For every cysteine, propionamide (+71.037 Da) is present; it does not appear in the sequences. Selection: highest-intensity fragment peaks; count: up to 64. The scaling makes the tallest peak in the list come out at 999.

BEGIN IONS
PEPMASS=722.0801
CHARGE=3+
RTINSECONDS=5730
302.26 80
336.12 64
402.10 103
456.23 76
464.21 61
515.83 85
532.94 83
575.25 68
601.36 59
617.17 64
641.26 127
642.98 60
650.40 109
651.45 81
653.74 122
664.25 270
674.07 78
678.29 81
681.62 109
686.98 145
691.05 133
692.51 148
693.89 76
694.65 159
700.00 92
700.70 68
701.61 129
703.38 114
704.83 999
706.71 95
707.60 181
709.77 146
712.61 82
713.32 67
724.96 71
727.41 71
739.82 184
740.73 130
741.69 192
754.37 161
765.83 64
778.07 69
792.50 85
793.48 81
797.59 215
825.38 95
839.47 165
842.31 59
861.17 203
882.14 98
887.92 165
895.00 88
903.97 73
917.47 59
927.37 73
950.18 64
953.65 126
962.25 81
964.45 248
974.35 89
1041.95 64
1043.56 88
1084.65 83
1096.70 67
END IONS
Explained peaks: {"y(3) +INR": 402.10, "y(6)^2+ +VVA": 336.12, "y(8) +PA": 839.47, "y(17)^2+": 964.45, "b(9)": 1084.65, "b(16)^2+": 882.14, "b(18)^3+ +IN": 664.25, "y(4)-17": 456.23, "b(5)-18": 575.25}
Rank 1: HVENITQVYKLPAVVAINR
Confidence: 90%
Theoretical neutral mass: 2163.2164 Da; Precursor mass error: +0.9 ppm; Bond coverage: 6 of 18; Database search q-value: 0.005; Measured neutral mass: 2163.218 Da; Residues whose order the peaks leave open: H1-V2, E3-Y9, K10-L11, P12-A13, V14-A16, I17-N18

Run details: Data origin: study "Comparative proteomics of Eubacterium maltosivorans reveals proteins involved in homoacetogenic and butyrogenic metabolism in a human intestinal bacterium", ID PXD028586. The sample under study is from Eubacterium maltosivorans. The sample: material: cells; time: late exponential phase. Enzyme used for proteolysis: trypsin. MS instrument: LTQ Orbitrap | fragmentation: CID. Fragment tolerance: 0.5 m/z.